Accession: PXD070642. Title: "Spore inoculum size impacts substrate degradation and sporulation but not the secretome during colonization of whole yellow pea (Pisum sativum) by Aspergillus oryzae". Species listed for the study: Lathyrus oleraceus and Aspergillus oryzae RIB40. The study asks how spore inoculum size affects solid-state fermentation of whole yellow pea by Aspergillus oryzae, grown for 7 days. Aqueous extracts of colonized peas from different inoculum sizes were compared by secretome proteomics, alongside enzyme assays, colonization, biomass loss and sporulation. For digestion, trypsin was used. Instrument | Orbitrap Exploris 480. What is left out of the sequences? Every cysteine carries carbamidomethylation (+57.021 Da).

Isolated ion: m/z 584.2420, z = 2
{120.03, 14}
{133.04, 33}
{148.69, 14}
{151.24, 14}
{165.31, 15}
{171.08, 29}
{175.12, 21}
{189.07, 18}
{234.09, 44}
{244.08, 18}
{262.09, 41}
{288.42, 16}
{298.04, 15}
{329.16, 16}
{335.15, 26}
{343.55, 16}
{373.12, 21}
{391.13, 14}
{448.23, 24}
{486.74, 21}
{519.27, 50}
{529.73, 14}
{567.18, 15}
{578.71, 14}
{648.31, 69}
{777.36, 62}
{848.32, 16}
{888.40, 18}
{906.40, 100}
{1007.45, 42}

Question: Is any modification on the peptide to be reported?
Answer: Yep: oxidation on M1.

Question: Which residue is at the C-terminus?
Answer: Residue: arginine (R).

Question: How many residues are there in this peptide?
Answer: A total of 9 residues.

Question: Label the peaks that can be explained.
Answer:
m/z 175.12: y(1)
m/z 519.27: y(4)
m/z 648.31: y(5)
m/z 777.36: y(6)
m/z 906.40: y(7)
m/z 262.09: b(2)
m/z 391.13: b(3)
m/z 888.40: y(7)-H2O
m/z 244.08: b(2)-H2O
m/z 373.12: b(3)-H2O
m/z 234.09: a(2)

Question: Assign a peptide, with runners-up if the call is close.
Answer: M[Oxidation]NEEENVMR
Estimated probability: 99%